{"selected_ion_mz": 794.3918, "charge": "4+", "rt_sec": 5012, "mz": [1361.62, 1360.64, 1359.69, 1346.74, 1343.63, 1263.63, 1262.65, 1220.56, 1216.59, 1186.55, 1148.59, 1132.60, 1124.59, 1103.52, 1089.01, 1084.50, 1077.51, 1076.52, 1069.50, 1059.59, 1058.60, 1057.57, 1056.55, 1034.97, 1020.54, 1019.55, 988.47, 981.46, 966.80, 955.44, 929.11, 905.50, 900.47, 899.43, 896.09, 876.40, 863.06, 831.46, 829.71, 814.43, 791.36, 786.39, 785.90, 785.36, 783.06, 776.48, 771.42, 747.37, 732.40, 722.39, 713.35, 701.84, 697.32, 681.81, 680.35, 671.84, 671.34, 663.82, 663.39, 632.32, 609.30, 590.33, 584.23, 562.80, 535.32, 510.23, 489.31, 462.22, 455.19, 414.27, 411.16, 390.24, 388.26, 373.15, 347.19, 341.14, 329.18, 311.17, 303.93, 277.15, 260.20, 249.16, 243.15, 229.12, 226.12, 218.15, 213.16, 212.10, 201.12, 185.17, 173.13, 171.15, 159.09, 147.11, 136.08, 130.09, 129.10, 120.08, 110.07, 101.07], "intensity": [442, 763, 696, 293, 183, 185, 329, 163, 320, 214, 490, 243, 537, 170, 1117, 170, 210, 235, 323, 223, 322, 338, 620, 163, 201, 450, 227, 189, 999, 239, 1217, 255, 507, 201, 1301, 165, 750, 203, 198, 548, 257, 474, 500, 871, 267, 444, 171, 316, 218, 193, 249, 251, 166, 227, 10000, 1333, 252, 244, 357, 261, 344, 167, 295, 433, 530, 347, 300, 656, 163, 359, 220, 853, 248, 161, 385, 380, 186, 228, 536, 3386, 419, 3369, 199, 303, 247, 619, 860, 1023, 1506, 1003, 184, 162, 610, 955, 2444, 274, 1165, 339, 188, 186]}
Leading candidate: YLIVVTDGHPLEGYKEPC[+57.0215]GGLEDAVN[+0.9840]EAK, probable
PTMs: carbamidomethylation on C18 and deamidation on N26 | Precursor mass error: +4.8 ppm | Share of listed intensity explained: 38% | Bonds covered: 12 of 28 | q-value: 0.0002 | Protein's organism: Mus musculus | Observed mass: 3173.538 Da | Order not fixed by the main ion series: Y1-L2, T6-H9, P10-C18, G19-L21, E22-D23, A24-V25
Labelled peaks:
147.11 y1
218.15 y2
347.19 y3
462.22 y4
632.32 y6
876.40 y8
1103.52 y11
1089.01 y20^2
863.06 y24^3
1343.63 y25^2
896.09 y25^3
929.11 y26^3
966.80 y27^3
277.15 b2
390.24 b3
489.31 b4
129.10 y1-H2O
130.09 y1-NH3
201.12 y2-NH3
329.18 y3-H2O
249.16 a2
411.16 TDGH internal
110.07 imm H
136.08 imm Y

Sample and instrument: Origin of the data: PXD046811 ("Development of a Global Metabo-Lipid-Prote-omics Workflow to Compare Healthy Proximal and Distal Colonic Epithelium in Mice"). Sampled organism(s): Mus musculus. Sample details: genotype: wild type; health: healthy. The protease here was trypsin. Mass spectrometer Q Exactive HF-X, fragmentation HCD.